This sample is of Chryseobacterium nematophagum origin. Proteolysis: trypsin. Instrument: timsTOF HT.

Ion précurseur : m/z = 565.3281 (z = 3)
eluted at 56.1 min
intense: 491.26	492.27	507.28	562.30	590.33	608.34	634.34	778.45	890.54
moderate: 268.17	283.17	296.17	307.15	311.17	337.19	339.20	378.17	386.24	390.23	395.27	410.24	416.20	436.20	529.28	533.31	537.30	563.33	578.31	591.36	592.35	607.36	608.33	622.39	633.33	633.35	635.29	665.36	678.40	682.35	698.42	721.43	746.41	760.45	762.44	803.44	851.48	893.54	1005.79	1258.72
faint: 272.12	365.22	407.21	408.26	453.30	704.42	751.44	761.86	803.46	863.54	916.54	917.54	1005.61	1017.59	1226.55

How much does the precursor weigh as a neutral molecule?
1692.962 Da, found by subtracting 1.00728 from the m/z and multiplying the difference by 3.

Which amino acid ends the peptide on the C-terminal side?
K, lysine.

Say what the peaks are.
m/z 378.17: y3 +AC(cam)K
m/z 491.26: y4 +L
m/z 562.30: y5 +A
m/z 633.33: y6 +A
m/z 746.41: y7 +I
m/z 803.44: y8 +G
m/z 916.54: y9 +L
m/z 1017.59: y10 +T
m/z 1258.72: y13 +AVA
m/z 762.44: y16++ +PPA
m/z 268.17: b3 +AVP
m/z 365.22: b4 +P
m/z 507.28: b6 +AA
m/z 778.45: b9 +VAT
m/z 803.46: y17-NH3++
m/z 760.45: b9-H2O
m/z 339.20: internal-PAAV
m/z 410.24: internal-PAAVA
m/z 917.54: y9 M+1

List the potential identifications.
1. AVPPAAVATLGIAALAC(cam)K: 99%

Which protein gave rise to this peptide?
Uncharacterized protein (D1632_12285, A0A3M7L6P7), residues 54 to 71; number of other genes with the same peptide: 1.